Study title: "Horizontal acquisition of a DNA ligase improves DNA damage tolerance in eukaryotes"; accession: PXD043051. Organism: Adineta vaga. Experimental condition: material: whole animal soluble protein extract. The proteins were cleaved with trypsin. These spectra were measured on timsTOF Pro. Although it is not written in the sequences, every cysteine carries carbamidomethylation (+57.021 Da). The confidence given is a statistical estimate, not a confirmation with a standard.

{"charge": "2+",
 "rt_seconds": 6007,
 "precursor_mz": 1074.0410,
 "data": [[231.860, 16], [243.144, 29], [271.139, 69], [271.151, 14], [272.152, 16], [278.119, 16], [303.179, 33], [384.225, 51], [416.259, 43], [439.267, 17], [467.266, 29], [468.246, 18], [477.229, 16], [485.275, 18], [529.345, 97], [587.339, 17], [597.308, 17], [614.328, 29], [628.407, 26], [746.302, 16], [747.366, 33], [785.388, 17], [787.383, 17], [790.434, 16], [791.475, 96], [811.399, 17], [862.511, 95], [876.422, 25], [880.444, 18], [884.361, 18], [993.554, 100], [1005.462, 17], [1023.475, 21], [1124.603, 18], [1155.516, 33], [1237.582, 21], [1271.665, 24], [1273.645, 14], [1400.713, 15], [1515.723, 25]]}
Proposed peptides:
- NGVLTFDEFMMAYVLLQR [firm]
Modifications: none
Formula: C98H151N23O27S2
Monoisotopic mass: 2146.0591 Da
Precursor error: +3.9 ppm
Bond coverage: 14 of 17
Neutral mass: 2146.067 Da
Order not fixed by the main ion series: N1-V3, Q17-R18
Ion assignments:
a3	243.14
b3	271.14
y2	303.18
b4	384.23
y3	416.26
b5-H2O	467.27
b5-NH3	468.25
b5	485.28
y4	529.35
b6-H2O	614.33
y5	628.41
b7	747.37
y6	791.48
y7	862.51
b8	876.42
y8	993.55
b9-H2O	1005.46
b9	1023.48
y9	1124.60
y10	1271.67
y11	1400.71
y12	1515.72